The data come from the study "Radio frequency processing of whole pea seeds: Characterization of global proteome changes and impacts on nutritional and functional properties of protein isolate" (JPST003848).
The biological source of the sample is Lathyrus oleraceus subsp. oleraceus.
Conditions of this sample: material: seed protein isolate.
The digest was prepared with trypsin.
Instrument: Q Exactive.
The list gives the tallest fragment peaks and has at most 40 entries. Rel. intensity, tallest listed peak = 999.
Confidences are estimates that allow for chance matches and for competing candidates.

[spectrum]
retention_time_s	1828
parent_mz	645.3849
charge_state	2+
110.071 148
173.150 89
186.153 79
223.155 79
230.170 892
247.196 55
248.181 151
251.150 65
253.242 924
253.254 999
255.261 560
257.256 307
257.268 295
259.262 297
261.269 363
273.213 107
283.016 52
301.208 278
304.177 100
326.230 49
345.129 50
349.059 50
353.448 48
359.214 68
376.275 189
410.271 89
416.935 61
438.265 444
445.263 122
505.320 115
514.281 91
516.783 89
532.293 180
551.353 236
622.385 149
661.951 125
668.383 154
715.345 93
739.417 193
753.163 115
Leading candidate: (tmt)-AHLAYEK(tmt)
Reliability: 0.99
Modified residues: a TMT 6/10/11-plex tag on the N-terminus and a TMT 6/10/11-plex tag on K7
Elemental formula: C54[13C]8H98N12[15N]2O15
Error: +0.6 ppm
Bonds covered: 6 of 6
Protein: 60S ribosomal protein L13a-4 (KIW84_060131, A0A9D4VYT0)
Organism: Pisum sativum
Measured neutral mass: 1288.755 Da
Peak assignments:
230.170,intact tag
438.265,b2
301.208,b1
551.353,b3
739.417,y4
376.275,y1
668.383,y3
622.385,b4
110.071,immonium H
505.320,y2
273.213,a1
410.271,a2